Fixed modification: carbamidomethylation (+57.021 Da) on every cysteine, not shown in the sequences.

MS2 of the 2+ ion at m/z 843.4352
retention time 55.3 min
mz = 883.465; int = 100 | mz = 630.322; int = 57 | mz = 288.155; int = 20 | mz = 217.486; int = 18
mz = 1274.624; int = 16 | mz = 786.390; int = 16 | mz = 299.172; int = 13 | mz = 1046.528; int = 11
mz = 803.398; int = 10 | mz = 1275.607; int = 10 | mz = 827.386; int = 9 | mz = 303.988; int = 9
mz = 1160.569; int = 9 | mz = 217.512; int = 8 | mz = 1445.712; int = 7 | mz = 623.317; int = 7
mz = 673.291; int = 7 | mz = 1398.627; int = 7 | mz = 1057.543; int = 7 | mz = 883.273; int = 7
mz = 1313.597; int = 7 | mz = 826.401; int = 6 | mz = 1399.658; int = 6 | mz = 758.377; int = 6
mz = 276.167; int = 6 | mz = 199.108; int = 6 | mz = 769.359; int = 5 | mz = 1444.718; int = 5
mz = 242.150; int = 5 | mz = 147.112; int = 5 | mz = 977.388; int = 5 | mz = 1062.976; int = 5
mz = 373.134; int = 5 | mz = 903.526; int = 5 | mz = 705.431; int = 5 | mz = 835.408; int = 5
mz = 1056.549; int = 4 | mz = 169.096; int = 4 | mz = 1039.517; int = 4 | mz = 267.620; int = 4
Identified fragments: 276.167 [y2 +TR], 630.322 [y5 +PQE], 883.465 [y8 +PGV], 1046.528 [y9 +Y], 1160.569 [y10 +N], 1274.624 [y11 +N], 1444.718 [y13 +GL], 242.150 [b2 +LQ], 299.172 [b3 +G], 803.398 [b7], 1056.549 [b10 +PGV], 623.317 [b6-NH3], 1039.517 [b10-NH3], 1445.712 [y13 isotope]
Ranked matches:
* LQGLNNYPGVPQETR - 99%
Chemical formula: C73H116N22O24 | Mass error: +1.5 ppm | Matched intensity: 56% | Backbone bonds with an ion: 8 of 14 | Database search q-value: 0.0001 | Taxon: Bos taurus | Order not shown by the fragments: L1-Q2, P8-V10, P11-E13, T14-R15

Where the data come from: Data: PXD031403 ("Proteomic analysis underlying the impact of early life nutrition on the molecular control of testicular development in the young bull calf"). Species: Bos taurus. Conditions of this sample: material: testes parenchyma. Protease: trypsin. Instrument and fragmentation method: Q Exactive, HCD.